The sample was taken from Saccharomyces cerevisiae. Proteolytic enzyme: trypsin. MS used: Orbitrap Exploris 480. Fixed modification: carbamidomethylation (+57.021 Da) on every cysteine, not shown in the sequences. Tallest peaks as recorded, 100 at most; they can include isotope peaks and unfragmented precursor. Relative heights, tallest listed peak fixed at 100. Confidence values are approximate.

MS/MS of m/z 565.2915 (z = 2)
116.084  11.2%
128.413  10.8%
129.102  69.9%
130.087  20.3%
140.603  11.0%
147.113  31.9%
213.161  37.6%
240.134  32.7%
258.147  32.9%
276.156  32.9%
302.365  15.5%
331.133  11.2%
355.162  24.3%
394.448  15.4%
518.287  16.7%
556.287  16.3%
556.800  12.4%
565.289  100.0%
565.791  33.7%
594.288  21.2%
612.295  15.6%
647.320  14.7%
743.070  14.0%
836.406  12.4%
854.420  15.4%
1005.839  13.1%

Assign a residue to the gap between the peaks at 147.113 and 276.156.
The peaks are 129.043 apart, matching glutamate (E) with residue mass 129.043.

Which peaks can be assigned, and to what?
147.113 y1, 276.156 y2, 518.287 y4, 647.320 y5, 240.134 b2, 355.162 b3, 612.295 b5, 854.420 b7, 129.102 y1-18, 130.087 y1-17, 258.147 y2-18, 594.288 b5-18, 836.406 b7-18, 556.287 parent-18(2+), 565.289 parent(2+), 565.791 parent(2+) isotope

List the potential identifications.
1. [-17.0265]-QKDKELEEK: almost certain

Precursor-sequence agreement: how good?
Calculation gives m/z 565.2904, hence an error of +1.9 ppm.